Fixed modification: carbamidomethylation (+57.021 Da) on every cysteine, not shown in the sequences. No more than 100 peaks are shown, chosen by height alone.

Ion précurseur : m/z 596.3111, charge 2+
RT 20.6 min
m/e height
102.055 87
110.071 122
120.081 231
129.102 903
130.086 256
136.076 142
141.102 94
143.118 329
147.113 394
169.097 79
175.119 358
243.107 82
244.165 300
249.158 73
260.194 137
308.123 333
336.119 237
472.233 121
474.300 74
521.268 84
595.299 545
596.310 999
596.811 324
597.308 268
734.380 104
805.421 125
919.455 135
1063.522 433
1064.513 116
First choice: KGSNAMEVTVR
Posterior probability: 99%
Mods: none; Elemental formula: C48H86N16O17S; Error: -0.1 ppm; Intensity explained: 40%; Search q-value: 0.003; Taxon: Mus musculus
Peak annotations: y1 at 175.119; y4 at 474.300; y6 at 734.380; y7 at 805.421; y8 at 919.455; y10 at 1063.522; b2-NH3 at 169.097; prec^2 at 596.310; imm E at 102.055; prec^2 M+1 at 596.811; prec^2 M+2 at 597.308

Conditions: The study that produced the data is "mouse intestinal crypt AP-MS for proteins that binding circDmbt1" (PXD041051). The sample was obtained from Mus musculus. Recorded for this sample: material: intestinal crypt protein extract; treatment: circDmbt1 RNA probe pull-down; extract: biotin RNA probe pull-down eluate. Proteolytic enzyme: trypsin. Instrument = Q Exactive; fragmentation = HCD.